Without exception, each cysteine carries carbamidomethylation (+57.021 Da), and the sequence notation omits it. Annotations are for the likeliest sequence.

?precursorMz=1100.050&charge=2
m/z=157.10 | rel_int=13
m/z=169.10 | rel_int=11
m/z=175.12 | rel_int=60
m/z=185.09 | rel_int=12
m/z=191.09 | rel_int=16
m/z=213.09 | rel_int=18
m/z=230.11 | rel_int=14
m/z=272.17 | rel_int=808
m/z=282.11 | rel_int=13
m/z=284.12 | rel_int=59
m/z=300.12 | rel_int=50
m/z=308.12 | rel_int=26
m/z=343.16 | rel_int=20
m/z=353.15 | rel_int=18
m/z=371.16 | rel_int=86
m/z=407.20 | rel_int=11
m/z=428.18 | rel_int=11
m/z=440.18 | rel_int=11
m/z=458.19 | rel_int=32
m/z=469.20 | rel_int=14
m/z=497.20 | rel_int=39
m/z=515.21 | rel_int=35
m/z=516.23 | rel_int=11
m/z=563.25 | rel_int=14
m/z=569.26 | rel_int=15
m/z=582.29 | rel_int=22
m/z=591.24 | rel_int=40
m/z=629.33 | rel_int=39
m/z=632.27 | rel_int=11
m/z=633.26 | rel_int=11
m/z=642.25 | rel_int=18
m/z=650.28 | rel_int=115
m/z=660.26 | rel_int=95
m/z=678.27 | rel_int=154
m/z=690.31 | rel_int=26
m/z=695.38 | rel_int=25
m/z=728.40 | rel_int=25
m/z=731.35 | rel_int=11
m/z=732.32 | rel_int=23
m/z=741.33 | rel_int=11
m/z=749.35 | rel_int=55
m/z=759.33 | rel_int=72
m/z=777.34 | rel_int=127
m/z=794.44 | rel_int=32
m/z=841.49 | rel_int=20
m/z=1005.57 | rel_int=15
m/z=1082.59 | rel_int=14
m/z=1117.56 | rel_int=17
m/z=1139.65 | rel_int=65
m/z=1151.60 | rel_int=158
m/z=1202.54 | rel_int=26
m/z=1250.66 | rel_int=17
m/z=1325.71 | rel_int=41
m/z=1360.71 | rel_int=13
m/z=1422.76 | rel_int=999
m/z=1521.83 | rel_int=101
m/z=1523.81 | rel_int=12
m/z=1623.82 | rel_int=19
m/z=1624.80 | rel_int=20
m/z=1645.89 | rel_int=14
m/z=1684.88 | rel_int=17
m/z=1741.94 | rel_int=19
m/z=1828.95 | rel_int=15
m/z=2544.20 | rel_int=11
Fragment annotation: 157.10 [a_2], 175.12 [y_1], 185.09 [b_2], 213.09 [int PD], 272.17 [y_2], 282.11 [b_3-H2O], 284.12 [int PDA], 300.12 [b_3], 308.12 [int SGY], 343.16 [a_4], 353.15 [b_4-H2O], 371.16 [b_4], 407.20 [int SGYV], 428.18 [int PDASG], 440.18 [b_5-H2O], 458.19 [b_5], 469.20 [int PGEGGA], 497.20 [b_6-H2O], 515.21 [b_6], 591.24 [int PDASGY], 629.33 [y_5], 650.28 [a_7], 660.26 [b_7-H2O], 678.27 [b_7], 728.40 [y_6], 749.35 [a_8], 759.33 [b_8-H2O], 777.34 [b_8], 841.49 [y_7], 1139.65 [y_11], 1325.71 [y_13], 1422.76 [y_14], 1521.83 [y_15], 1684.88 [y_16], 1828.95 [y_18]
Rank 1: SPDASGYVPGEGGALLVLEDPR
Posterior probability: 0.99
Modified residues: none
Chemical formula: C96H151N25O34
Theoretical neutral mass: 2198.0855 Da
Explained intensity: 84%
Cleavages seen: 14 of 21
Taxon: Streptomyces rimosus
Precursor neutral mass: 2198.085 Da
Order not shown by the fragments: S1-P2, G10-E11, G12-L15, L18-D20

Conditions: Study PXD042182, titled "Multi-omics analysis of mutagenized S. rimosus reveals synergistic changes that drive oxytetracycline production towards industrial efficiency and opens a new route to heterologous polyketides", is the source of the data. Species of origin: Streptomyces rimosus subsp. rimosus. Experimental condition: material: cells. Digestion was done with trypsin. Instrument for these spectra: Q Exactive HF. Fragment m/z values are singly charged equivalents where a charge could be assigned, and as recorded otherwise.